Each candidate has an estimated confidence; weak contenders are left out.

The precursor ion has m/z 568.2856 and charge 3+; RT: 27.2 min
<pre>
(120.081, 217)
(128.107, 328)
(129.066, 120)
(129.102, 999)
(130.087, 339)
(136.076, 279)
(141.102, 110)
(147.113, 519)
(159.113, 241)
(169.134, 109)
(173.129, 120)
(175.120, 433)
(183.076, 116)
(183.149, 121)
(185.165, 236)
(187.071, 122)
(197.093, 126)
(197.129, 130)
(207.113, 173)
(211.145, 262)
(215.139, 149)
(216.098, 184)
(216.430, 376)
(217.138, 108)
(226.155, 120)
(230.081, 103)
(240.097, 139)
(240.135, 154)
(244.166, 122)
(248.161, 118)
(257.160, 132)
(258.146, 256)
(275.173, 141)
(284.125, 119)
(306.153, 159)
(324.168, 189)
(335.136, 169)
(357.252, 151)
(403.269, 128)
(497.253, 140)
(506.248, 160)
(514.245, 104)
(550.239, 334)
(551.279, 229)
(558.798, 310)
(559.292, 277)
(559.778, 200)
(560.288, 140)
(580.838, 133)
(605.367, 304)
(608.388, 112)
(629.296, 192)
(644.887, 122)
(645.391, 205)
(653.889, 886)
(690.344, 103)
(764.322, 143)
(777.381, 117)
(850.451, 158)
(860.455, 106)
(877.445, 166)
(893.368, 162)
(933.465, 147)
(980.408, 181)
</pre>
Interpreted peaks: y1 = 147.113; y2 = 275.173; y3 = 403.269; y5 = 645.391; y12 2+ = 690.344; y13 3+ = 506.248; b3 = 324.168; b6 = 629.296; y1-H2O = 129.102; y1-NH3 = 130.087; y2-H2O = 257.160; y2-NH3 = 258.146; b3-H2O = 306.153; a2 = 159.113; imm F = 120.081
Candidate peptides: {"SVHSFAADNEELKQK": "fairly confident, 90%"}
Mods: none
Formula: C73H115N21O26
Calculated mass: 1701.8322 Da
Precursor error: +1.6 ppm
Cleavages seen: 7 of 14
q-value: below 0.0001
Source protein: FYVE, RhoGEF and PH domain-containing protein 4 (Fgd4, Q91ZT5)
Measured neutral mass: 1701.835 Da

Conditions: Species sampled: Mus musculus. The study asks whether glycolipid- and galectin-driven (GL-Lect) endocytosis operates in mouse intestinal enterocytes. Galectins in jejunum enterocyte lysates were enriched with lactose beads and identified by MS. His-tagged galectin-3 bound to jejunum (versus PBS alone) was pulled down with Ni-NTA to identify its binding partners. Experimental condition: strain: C57BL/6; material: jejunum enterocytes. Digest: trypsin. Peptides were fragmented with HCD.